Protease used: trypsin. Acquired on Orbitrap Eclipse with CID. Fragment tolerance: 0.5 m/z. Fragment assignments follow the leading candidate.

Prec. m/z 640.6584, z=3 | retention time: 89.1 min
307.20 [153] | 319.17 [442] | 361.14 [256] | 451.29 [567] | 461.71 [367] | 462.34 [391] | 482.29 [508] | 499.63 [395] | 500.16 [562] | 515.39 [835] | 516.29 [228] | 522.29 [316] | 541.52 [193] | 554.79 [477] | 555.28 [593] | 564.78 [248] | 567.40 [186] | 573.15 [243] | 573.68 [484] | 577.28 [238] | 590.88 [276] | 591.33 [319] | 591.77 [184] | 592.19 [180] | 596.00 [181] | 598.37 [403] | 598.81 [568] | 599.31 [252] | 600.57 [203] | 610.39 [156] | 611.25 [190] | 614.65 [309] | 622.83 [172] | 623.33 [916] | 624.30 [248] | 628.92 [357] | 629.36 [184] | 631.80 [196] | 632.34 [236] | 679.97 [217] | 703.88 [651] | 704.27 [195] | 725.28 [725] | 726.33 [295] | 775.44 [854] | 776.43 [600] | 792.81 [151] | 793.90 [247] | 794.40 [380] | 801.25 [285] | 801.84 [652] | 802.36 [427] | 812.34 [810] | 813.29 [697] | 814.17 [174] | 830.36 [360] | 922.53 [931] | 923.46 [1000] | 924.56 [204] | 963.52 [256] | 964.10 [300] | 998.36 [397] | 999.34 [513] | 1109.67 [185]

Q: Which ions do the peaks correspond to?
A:
y3+: 319.17
y4+: 482.29
y5+: 610.39
y6+: 725.28
y7+: 812.34
y8+: 998.36
y8++: 500.16
y9++: 573.68
b2+: 515.39
b4+: 775.44
b5+: 922.53
b6++: 555.28
b7++: 598.81
b10++: 801.84
b11++: 830.36
b2+ 13C: 516.29
y6+ 13C: 726.33

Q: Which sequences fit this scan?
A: [TMTpro]-PLPYFWSDQYGSR (99%)

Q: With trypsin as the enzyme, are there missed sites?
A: It has none.

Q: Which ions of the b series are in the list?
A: b2, b4, b5, b6, b7, b10 and b11.

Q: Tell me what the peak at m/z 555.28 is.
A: The ion b6++ gives the peak at m/z 555.28; it corresponds to the first 6 residues (PLPYFW), charge 2+.

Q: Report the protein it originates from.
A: Ferredoxin reductase (KY5_1136c, A0A291Q3V5), residues 346 to 358.